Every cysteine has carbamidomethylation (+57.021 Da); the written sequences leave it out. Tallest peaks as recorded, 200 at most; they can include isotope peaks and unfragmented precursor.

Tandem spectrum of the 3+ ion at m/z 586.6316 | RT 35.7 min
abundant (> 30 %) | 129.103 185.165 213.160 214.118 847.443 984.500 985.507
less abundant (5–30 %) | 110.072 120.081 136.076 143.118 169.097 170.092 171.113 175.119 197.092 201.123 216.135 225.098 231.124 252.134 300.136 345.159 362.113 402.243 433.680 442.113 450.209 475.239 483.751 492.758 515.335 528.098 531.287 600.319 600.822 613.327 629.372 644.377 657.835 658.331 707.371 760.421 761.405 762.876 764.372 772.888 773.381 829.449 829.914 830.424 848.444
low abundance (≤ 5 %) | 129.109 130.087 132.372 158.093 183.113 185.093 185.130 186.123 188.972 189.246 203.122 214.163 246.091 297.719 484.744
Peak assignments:
110.072,imm(H)
158.093,y1-NH3
175.119,y1
186.123,a2
197.092,b2-NH3
214.118,b2
216.135,int. SK
225.098,int. HS
246.091,int. NM
345.159,b3
402.243,y3
483.751,y8-H2O(2+)
492.758,y8(2+)
515.335,y4
600.319,y10(2+)
600.822,y10(2+) iso1
629.372,y5
657.835,y11(2+)
658.331,y11(2+) iso1
707.371,y12(2+)
760.421,y6
764.372,y13-NH3(2+)
772.888,y13(2+)
829.449,y7-H2O
829.914,y14(2+)
830.424,y7-NH3
847.443,y7
848.444,y7 iso1
984.500,y8
985.507,y8 iso1
Sequences that fit: {"VNMVDSKHSMNILNR": "99%"}
Modified residues: none
Formula: C72H124N24O23S2
Precursor mass error: +1.0 ppm
Intensity explained: 49%
Precursor neutral mass: 1756.873 Da
Residues the ladder does not order: S6-K7, L13-N14

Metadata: The sample derives from Homo sapiens. Fragmentation technique: HCD.